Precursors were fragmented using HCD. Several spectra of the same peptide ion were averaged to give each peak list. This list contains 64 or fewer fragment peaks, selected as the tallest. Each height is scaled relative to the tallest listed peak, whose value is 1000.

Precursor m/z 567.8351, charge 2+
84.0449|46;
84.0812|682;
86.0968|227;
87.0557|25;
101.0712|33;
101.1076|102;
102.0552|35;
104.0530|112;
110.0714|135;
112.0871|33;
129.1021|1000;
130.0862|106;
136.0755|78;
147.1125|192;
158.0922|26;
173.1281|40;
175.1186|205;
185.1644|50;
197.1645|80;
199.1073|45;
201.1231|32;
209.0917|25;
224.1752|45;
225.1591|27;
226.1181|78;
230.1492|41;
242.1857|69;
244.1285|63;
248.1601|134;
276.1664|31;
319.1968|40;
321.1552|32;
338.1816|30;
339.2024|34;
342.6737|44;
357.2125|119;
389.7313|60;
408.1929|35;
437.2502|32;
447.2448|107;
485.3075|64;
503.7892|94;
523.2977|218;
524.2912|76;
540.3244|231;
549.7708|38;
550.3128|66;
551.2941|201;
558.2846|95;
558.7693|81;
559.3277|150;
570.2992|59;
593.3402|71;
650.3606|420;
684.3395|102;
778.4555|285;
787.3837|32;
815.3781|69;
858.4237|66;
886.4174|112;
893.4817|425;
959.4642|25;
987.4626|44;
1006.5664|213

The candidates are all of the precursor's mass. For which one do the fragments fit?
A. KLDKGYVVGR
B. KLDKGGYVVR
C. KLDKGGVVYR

C (KLDKGGVVYR).

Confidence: confident
Labelled peaks:
175.1186 → y1 +R
338.1816 → y2 +Y
437.2502 → y3 +V
593.3402 → y5 +GV
650.3606 → y6 +G
778.4555 → y7 +K
389.7313 → y7++
893.4817 → y8 +D
447.2448 → y8++
1006.5664 → y9 +L
503.7892 → y9++
242.1857 → b2 +KL
357.2125 → b3 +D
485.3075 → b4 +K
158.0922 → y1-NH3
321.1552 → y2-NH3
224.1752 → b2-H2O
225.1591 → b2-NH3
339.2024 → b3-H2O
101.1076 → a1
84.0812 → imm K-NH3
86.0968 → imm L/I
112.0871 → imm R-NH3
136.0755 → imm Y